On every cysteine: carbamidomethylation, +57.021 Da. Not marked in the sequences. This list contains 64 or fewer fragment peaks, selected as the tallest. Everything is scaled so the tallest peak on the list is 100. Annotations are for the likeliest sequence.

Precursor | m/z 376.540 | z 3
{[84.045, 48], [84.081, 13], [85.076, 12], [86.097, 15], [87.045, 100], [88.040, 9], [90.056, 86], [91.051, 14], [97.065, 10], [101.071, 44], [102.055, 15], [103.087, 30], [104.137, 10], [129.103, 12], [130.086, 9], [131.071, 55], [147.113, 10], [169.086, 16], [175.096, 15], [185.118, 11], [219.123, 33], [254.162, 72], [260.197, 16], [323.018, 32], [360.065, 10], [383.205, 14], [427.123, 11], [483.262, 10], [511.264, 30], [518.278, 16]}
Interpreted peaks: y1+ +K at 147.11 | y2+ +L at 260.20 | y4+ +EE at 518.28 | b2+ +RP at 254.16 | b3+ +E at 383.21 | b4+ +Q at 511.26 | y1-H2O+ at 129.10 | y1-NH3+ at 130.09 | Imm-E-H2O at 84.05 | Imm-K-NH3 at 84.08 | Imm-L/I at 86.10 | Imm-Q at 101.07 | Imm-E at 102.06
ID: RPEQVEELK
How sure: 0.99
Molecular formula: C48H82N14O17
Share of listed intensity explained: 40%
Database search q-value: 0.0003
From protein: Enoyl reductase (ER) domain-containing protein (CHLRE_11g476550v5, A8J6Y3)
Location: 191-199
Protein's organism: Chlamydomonas reinhardtii
Residues whose order the peaks leave open: R1-P2

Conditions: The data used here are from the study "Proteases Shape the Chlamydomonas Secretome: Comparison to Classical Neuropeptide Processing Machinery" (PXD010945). The sample is from Chlamydomonas reinhardtii. Sample details: material: soluble secretome of mating gametes; extract: SDS-PAGE gel slice, tryptic digest. Protease for the digest: trypsin. The instrument used was Orbitrap Fusion.